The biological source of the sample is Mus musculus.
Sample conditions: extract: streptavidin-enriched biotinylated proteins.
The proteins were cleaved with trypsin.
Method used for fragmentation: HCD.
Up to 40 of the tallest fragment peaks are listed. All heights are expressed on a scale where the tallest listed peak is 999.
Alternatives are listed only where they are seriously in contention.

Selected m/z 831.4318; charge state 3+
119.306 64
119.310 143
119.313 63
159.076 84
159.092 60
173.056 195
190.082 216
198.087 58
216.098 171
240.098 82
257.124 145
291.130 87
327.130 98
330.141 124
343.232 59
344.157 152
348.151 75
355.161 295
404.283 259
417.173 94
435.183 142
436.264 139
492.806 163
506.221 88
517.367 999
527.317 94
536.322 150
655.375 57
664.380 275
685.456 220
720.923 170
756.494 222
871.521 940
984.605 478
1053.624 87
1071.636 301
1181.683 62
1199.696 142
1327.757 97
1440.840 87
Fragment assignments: 517.367 b2, 871.521 b6, 984.605 b7, 1071.636 b8, 355.161 internal-PAAD, 404.283 b1, 756.494 b5, 685.456 b4, 190.082 y2, 173.056 y2-NH3, 216.098 internal-SQ, 344.157 internal-SQQ, 257.124 internal-QQ, 435.183 y5, 1199.696 b9, 330.141 y4-H2O, 1327.757 b10, 417.173 y5-H2O, 506.221 y6, 291.130 y3, 1440.840 b11, 1053.624 b8-H2O, 159.076 internal-GT, 348.151 y4, 1181.683 b9-H2O, 198.087 internal-SQ-H2O
Match: [+304.2071]-VIPAADLSQQISTAGTEASGTGN [99%]
Elemental formula: C98[13C]7H175N27[15N]2O40
Calculated monoisotopic mass: 2491.2727 Da
Mass error: +0.4 ppm
Share of listed intensity explained: 78%
Backbone bonds with an ion: 15 of 22
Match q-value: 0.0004
Protein: Glycogen phosphorylase, brain form (Pygb, Q8CI94)
Species: Mus musculus
Measured neutral mass: 2491.274 Da
Residues whose order the peaks leave open: P3-A4, S12-E17, G22-N23